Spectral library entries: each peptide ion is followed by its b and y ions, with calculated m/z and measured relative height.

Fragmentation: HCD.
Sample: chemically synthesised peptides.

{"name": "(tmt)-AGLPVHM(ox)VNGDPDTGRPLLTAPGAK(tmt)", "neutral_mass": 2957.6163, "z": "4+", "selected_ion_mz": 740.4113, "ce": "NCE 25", "mass": [301.197, 376.276, 402.750, 471.313, 476.268, 504.334, 525.802, 582.823, 601.387, 611.334, 621.651, 667.434, 668.848, 691.696, 705.935, 719.051, 729.391, 763.074, 764.737, 774.888, 786.753, 804.493, 811.975, 869.488, 897.999, 955.021, 1004.555, 1078.073, 1096.693, 1179.625], "rel_int": [13, 2, 21, 6, 44, 2, 31, 15, 17, 6, 4, 18, 71, 2, 29, 6, 9, 5, 17, 19, 17, 8, 100, 7, 21, 40, 37, 12, 3, 6], "ion": ["y4^2+", "y1", "b6^2+", "b3", "b7^2+", "y3", "b8^2+", "b9^2+", "y4", "b10^2+", "b16^3+", "b5", "b11^2+", "b18^3+", "y12^2+", "y19^3+", "b19^3+", "b20^3+", "y20^3+", "b13^2+", "b21^3+", "b6", "y14^2+", "y15^2+", "y16^2+", "y17^2+", "y18^2+", "y19^2+", "y9", "b21^2+"]}

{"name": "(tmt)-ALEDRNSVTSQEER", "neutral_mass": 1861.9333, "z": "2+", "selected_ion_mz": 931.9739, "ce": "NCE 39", "mass": [175.119, 301.207, 304.162, 414.291, 433.204, 508.272, 543.334, 557.806, 561.263, 603.297, 608.330, 648.295, 658.361, 660.811, 715.875, 725.332, 749.342, 780.397, 781.874, 814.462, 844.918, 848.411, 928.505, 935.443, 1049.486, 1205.587, 1430.744, 1559.786, 1688.829], "rel_int": [100, 35, 91, 20, 7, 3, 28, 3, 5, 82, 4, 12, 66, 37, 11, 4, 11, 23, 7, 10, 32, 8, 4, 14, 20, 9, 3, 8, 6], "ion": ["y1", "b1", "y2", "b2", "y3", "b7^2+", "b3", "b8^2+", "y4", "y10^2+", "b9^2+", "y5", "b4", "y11^2+", "b11^2+", "y12^2+", "y6", "b12^2+", "y13^2+", "b5", "b13^2+", "y7", "b6", "y8", "y9", "y10", "b11", "b12", "b13"]}

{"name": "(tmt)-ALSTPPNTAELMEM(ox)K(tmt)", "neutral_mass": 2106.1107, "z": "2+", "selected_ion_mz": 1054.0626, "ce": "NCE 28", "mass": [301.207, 376.276, 414.291, 501.323, 523.311, 602.371, 652.354, 704.854, 753.381, 783.394, 803.905, 896.478, 910.520, 1011.567, 1025.521, 1082.604, 1096.558, 1197.606, 1211.647, 1408.701, 1505.754, 1584.814, 1693.834], "rel_int": [19, 10, 26, 28, 6, 100, 5, 2, 46, 6, 2, 6, 4, 3, 4, 3, 3, 2, 4, 4, 24, 2, 3], "ion": ["b1", "y1", "b2", "b3", "y2", "b4", "y3", "y10^2+", "y11^2+", "y4", "y12^2+", "y5", "b7", "b8", "y6", "b9", "y7", "y8", "b10", "y10", "y11", "b13", "y13"]}

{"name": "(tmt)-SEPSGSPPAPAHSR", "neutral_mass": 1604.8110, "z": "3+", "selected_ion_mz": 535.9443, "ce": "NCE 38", "mass": [175.119, 200.109, 262.151, 284.154, 317.202, 319.672, 368.198, 399.210, 416.725, 446.245, 470.247, 532.268, 543.298, 567.300, 630.330, 638.337, 687.351, 735.390, 774.383, 832.442, 976.496], "rel_int": [5, 2, 4, 25, 7, 4, 17, 7, 44, 57, 7, 2, 4, 60, 14, 20, 37, 100, 48, 20, 1], "ion": ["y1", "y3^2+", "y2", "y5^2+", "b1", "y6^2+", "y7^2+", "y3", "y8^2+", "b2", "y4", "y11^2+", "b3", "y5", "b4", "y6", "b5", "y7", "b6", "y8", "y10"]}